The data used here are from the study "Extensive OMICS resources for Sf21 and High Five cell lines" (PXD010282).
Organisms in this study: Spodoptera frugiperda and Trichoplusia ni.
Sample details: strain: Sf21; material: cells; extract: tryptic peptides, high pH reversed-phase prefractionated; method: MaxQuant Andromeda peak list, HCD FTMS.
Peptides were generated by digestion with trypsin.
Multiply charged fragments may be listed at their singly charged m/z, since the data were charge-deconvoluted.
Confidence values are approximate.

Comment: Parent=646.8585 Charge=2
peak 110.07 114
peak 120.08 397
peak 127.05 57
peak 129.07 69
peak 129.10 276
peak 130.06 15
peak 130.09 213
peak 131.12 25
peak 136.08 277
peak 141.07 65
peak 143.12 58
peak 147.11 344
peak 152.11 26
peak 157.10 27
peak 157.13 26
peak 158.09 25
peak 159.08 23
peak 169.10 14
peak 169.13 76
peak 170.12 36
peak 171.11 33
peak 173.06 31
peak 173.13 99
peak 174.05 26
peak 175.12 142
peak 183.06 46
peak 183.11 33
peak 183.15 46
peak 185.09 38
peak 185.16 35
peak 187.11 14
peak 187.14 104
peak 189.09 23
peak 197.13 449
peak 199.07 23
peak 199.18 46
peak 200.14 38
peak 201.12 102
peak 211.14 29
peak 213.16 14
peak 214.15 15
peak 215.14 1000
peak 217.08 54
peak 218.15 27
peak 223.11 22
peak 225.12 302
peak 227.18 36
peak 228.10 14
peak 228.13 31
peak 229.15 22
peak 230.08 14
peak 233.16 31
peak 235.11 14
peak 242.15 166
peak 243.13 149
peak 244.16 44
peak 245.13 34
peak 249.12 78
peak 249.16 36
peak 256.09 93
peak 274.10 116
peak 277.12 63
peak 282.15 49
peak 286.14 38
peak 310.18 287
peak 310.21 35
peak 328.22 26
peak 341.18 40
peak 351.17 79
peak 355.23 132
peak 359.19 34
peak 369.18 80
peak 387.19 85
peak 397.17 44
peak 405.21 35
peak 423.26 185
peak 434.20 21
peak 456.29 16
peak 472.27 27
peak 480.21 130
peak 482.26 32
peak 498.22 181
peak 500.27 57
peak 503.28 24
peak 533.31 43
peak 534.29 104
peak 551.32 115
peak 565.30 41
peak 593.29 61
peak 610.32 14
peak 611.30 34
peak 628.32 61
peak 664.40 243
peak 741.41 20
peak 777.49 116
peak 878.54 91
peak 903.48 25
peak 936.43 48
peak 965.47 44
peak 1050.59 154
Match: ELGDTLLQLYK (confident, 99%)
Mods: none
Molecular formula: C59H97N13O19
Calculated monoisotopic mass: 1291.7024 Da
Backbone bonds with an ion: 8 of 10
Fragment annotation: y1-H2O at 129.10, y1-NH3 at 130.09, Imm-Y at 136.08, LG-CO internal at 143.12, y1 at 147.11, LG internal at 171.11, GD internal at 173.06, DT-CO internal at 189.09, DT-H2O internal at 199.07, LL-CO internal at 199.18, LQ-CO internal at 214.15, a2 at 215.14, DT internal at 217.08, b2-H2O at 225.12, LL internal at 227.18, LQ internal at 242.15, b2 at 243.13, GDT-H2O internal at 256.09, GDT internal at 274.10, b3-H2O at 282.15, LGD internal at 286.14, y2 at 310.18, TLL-H2O internal at 310.21, TLL internal at 328.22, LLQ internal at 355.23, LGDT internal at 387.19, b4-H2O at 397.17, QLY internal at 405.21, y3 at 423.26, b5-H2O at 498.22, y4-H2O at 533.31, y4-NH3 at 534.29, y4 at 551.32, b6-H2O at 611.30, y5 at 664.40, y6 at 777.49, y7 at 878.54, y9 at 1050.59